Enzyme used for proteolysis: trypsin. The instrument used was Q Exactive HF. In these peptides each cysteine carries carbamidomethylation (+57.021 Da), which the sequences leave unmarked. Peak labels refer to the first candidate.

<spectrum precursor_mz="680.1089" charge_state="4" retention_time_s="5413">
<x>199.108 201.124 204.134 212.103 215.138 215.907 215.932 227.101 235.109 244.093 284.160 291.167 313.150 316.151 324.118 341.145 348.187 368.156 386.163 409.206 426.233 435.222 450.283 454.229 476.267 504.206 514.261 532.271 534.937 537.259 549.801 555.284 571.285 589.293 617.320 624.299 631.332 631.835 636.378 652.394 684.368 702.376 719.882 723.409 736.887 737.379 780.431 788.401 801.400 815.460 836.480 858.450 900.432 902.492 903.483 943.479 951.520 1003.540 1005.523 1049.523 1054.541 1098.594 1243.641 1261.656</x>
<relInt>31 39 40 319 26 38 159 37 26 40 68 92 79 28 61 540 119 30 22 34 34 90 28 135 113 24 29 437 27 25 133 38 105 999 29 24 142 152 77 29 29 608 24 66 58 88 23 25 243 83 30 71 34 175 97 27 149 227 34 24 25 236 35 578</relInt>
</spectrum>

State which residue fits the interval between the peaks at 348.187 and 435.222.
A gap of 87.035 fits serine (S), residue mass 87.032.

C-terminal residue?
Lysine, K.

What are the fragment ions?
y(2)+: 204.134
y(3)+: 291.167
y(4)+: 348.187
y(5)+: 435.222
y(6)+: 532.271
y(7)+: 589.293
y(8)+: 702.376
y(9)+: 815.460
y(10)+: 902.492
y(11)+: 1003.540
b(4)+: 450.283
b(6)+: 636.378
b(7)+: 723.409
b(9)+: 951.520
b(9)++: 476.267
b(10)+: 1098.594
b(10)++: 549.801
b(11)+: 1261.656
b(11)++: 631.332
b(13)++: 736.887
b(14)++: 801.400
y(6)-H2O+: 514.261
y(7)-H2O+: 571.285
y(8)-H2O+: 684.368
y(15)-H2O++: 719.882
b(11)-H2O+: 1243.641
internal-SI: 201.124
internal-PN: 212.103
internal-IT: 215.138
internal-NE: 244.093
internal-SID: 316.151
internal-PNE: 341.145
internal-PNEI: 454.229
internal-YPNE: 504.206
b(11)++ isotope: 631.835

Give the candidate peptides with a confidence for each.
KALHSVSIDFYPNEITSLIGPSGSGK - 0.99

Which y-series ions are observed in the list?
y2, y3, y4, y5, y6, y7, y8, y9, y10 and y11.